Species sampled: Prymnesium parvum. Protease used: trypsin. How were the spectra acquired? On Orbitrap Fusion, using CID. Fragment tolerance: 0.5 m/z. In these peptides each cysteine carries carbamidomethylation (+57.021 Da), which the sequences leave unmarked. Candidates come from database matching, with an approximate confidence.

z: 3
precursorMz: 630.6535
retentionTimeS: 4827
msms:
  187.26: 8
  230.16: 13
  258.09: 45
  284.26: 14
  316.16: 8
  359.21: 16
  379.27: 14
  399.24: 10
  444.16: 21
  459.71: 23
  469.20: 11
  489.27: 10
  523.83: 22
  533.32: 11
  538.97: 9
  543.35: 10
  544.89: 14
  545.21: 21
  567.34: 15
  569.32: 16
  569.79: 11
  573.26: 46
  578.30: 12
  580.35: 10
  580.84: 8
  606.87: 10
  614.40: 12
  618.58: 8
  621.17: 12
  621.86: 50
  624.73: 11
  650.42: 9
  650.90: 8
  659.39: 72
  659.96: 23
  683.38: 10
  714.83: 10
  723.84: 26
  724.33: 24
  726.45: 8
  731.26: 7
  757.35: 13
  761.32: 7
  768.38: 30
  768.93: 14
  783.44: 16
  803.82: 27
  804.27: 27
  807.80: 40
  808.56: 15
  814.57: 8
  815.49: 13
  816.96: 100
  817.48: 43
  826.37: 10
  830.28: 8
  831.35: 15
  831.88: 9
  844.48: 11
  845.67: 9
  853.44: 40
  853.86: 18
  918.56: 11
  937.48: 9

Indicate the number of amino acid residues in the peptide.
It has 17 residues.

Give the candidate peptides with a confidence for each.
{"AWWEGTIKPQM[Oxidation]TAGGLK": "secure"}

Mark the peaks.
y9 (918.56), y9(2+) (459.71), y10(2+) +K (523.83), y11(2+) +I (580.35), y13(2+) +GT (659.39), y15(2+) +WE (816.96), b2 +AW (258.09), b3 +W (444.16), b4 +E (573.26), b6 +GT (731.26), b7 +I (844.48), y12-H2O(2+) (621.86), b7-H2O (826.37), a2 (230.16), y15(3+) or a4 (545.21), y14(2+) or b12(2+) (723.84), parent-H2O(3+) (624.73)

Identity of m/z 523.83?
m/z 523.83 is y10(2+): the last 10 residues (KPQMTAGGLK), charge 2+.

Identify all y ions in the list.
y9, y10, y11, y13 and y15.

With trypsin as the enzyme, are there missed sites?
Zero.